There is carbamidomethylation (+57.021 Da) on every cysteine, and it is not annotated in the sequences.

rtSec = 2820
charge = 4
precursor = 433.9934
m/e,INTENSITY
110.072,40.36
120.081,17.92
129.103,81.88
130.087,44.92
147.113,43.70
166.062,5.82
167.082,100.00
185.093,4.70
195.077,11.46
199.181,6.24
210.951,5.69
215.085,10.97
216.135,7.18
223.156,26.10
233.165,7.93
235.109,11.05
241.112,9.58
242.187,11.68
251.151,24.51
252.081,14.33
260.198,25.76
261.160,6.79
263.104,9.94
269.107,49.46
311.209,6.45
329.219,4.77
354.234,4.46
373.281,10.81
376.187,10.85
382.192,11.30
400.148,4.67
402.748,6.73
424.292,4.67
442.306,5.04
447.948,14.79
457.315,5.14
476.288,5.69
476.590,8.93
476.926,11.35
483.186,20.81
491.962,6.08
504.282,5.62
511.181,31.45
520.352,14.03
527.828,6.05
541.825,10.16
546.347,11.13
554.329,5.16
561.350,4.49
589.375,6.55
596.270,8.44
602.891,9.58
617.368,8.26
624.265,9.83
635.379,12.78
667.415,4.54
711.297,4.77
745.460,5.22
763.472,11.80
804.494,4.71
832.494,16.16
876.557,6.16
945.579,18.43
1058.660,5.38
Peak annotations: 147.113 [y1+ +K] | 260.198 [y2+ +I] | 373.281 [y3+ +L] | 520.352 [y4+ +F] | 635.379 [y5+ +D] | 763.472 [y6+ +K] | 876.557 [y7+ +L] | 546.347 [y9++ +SK] | 602.891 [y10++ +I] | 447.948 [y11+++ +H] | 129.103 [y1-H2O+] | 130.087 [y1-NH3+] | 242.187 [y2-H2O+] | 617.368 [y5-H2O+] | 745.460 [y6-H2O+] | 511.181 [b4-H2O+] | 624.265 [b5-H2O+] | 711.297 [b6-H2O+] | 311.209 [int(ISK-H2O)] | 329.219 [int(ISK)] | 376.187 [int(DFL)] | 382.192 [int(MHI)] | 400.148 [int(MMH)] | 442.306 [int(ISKL)] | 457.315 [int(SKLK)] | 504.282 [int(LKDF)] | 110.072 [immonium H] | 120.081 [immonium F]
Interpretation: EMMHISKLKDFLIK
Confidence: near certain
Molecular formula: C79H133N19O20S2
Monoisotopic mass: 1731.9416 Da
Explained intensity: 50%
Precursor neutral mass: 1731.944 Da

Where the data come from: Sampled organism(s): Homo sapiens. The protease used was trypsin. Fragmentation type: HCD.